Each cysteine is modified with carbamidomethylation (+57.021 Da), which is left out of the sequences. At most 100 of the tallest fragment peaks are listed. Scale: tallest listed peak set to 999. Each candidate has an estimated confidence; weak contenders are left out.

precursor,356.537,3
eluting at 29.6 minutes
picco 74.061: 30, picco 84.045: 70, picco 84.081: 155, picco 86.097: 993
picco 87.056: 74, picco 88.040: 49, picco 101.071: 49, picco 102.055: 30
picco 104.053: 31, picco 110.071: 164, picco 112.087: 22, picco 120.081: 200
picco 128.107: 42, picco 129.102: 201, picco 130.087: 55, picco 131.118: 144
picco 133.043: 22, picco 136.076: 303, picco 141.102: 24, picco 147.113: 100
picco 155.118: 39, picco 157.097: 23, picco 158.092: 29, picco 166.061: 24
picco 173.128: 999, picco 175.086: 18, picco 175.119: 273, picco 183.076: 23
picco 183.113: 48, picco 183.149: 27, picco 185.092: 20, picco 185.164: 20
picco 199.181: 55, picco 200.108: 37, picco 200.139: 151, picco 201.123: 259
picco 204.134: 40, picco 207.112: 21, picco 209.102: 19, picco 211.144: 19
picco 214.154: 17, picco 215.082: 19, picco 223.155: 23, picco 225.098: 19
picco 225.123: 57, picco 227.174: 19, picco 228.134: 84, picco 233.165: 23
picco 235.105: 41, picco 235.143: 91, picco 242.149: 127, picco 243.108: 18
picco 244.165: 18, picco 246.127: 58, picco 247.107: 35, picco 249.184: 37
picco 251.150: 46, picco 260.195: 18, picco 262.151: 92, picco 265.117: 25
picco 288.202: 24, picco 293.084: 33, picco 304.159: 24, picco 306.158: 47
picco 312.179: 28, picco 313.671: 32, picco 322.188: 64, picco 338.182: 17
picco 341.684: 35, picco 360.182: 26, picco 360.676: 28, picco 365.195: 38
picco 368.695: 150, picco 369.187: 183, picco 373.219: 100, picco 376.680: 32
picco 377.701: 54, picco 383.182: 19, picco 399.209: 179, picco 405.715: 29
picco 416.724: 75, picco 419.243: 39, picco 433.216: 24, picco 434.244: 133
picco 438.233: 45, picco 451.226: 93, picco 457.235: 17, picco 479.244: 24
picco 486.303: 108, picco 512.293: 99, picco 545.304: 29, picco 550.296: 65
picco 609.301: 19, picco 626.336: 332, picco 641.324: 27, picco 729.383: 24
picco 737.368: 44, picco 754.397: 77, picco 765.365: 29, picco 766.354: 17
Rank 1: SLLQNIHSR (0.99)
Modified residues: none | Theoretical neutral mass: 1066.5883 Da | Share of listed intensity explained: 61% | Observed mass: 1066.589 Da
Peak identities:
| m/z | ion |
|---|---|
| 84.045 | immonium Q-NH3 |
| 86.097 | immonium L/I |
| 87.056 | immonium N |
| 101.071 | immonium Q |
| 110.071 | immonium H |
| 112.087 | immonium R-NH3 |
| 158.092 | y1-NH3 |
| 173.128 | a2 |
| 175.119 | y1 |
| 183.113 | b2-H2O |
| 199.181 | internal-LL-CO |
| 200.108 | y3(2+) |
| 200.139 | internal-NI-CO |
| 201.123 | b2 |
| 214.154 | internal-LQ-CO |
| 223.155 | internal-IH-CO |
| 225.098 | internal-HS |
| 227.174 | internal-LL |
| 228.134 | internal-NI |
| 242.149 | internal-LQ |
| 243.108 | internal-QN |
| 251.150 | internal-IH |
| 262.151 | y2 |
| 313.671 | y5(2+) |
| 338.182 | internal-IHS |
| 365.195 | internal-NIH |
| 368.695 | y6-H2O(2+) |
| 369.187 | y6-NH3(2+) |
| 377.701 | y6(2+) |
| 399.209 | y3 |
| 434.244 | y7(2+) |
| 512.293 | y4 |
| 626.336 | y5 |
| 737.368 | y6-NH3 |
| 754.397 | y6 |

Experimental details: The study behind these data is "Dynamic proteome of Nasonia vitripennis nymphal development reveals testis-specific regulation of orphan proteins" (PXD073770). The sample under study is from Nasonia vitripennis. Proteins were digested with trypsin. For these measurements the instrument was Q Exactive HF.